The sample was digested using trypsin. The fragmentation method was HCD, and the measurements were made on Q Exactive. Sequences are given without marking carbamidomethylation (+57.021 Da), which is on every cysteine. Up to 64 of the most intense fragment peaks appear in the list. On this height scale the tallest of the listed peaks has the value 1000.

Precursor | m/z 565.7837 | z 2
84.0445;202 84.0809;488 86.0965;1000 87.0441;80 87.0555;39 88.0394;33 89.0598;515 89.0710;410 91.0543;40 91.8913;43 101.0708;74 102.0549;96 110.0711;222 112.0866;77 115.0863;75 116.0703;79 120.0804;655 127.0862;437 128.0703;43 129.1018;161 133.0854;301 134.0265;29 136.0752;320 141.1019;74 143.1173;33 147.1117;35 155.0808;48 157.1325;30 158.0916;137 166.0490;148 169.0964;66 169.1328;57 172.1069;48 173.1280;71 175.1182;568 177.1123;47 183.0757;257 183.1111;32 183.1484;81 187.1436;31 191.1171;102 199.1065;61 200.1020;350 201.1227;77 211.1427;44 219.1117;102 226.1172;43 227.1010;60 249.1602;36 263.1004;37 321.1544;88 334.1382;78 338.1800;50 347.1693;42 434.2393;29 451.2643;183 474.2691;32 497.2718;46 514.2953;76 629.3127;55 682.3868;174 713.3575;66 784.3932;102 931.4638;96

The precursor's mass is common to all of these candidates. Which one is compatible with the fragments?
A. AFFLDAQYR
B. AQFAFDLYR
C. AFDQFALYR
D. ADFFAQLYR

(B)
Matched b and y ions per candidate: 3 for A, 8 for B, 5 for C and 4 for D.

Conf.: near certain, 99%
Annotated peaks: 175.1182 y1+; 338.1800 y2+; 451.2643 y3+; 713.3575 y5+; 784.3932 y6+; 931.4638 y7+; 200.1020 b2+; 347.1693 b3+; 158.0916 y1-NH3+; 321.1544 y2-NH3+; 434.2393 y3-NH3+; 183.0757 b2-NH3+; 172.1069 a2+; 191.1171 internal FA-CO; 219.1117 internal FA; 263.1004 internal FD; 334.1382 internal AFD; 84.0445 immonium Q-NH3; 86.0965 immonium L/I; 88.0394 immonium D; 101.0708 immonium Q; 112.0866 immonium R-NH3; 120.0804 immonium F; 136.0752 immonium Y